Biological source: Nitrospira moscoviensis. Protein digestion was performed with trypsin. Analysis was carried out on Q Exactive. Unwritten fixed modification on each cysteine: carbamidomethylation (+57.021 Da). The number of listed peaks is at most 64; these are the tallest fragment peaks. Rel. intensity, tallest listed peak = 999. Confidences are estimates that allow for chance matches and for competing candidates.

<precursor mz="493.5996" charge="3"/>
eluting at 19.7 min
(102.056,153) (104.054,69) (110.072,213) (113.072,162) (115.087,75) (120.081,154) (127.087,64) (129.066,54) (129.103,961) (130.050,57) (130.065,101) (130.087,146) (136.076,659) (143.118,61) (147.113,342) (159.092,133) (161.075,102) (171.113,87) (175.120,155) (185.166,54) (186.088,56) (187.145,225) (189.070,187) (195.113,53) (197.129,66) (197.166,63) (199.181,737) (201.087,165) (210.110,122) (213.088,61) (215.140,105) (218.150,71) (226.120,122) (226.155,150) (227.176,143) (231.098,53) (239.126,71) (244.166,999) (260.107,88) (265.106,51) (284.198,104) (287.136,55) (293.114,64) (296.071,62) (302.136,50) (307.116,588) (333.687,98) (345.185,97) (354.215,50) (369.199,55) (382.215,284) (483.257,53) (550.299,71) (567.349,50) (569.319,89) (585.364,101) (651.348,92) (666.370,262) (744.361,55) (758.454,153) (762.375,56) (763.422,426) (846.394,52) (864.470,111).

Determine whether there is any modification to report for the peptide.
None.

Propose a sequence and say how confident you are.
LIGMAETPPSLHGR [confident, 99%]

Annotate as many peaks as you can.
102.056: imm E
104.054: imm M
110.072: imm H
175.120: y1
199.181: a2
227.176: b2
260.107: internal GMA
284.198: b3
302.136: internal AET
333.687: y6^2
369.199: y3
382.215: y7^2
569.319: y5
666.370: y6
763.422: y7
864.470: y8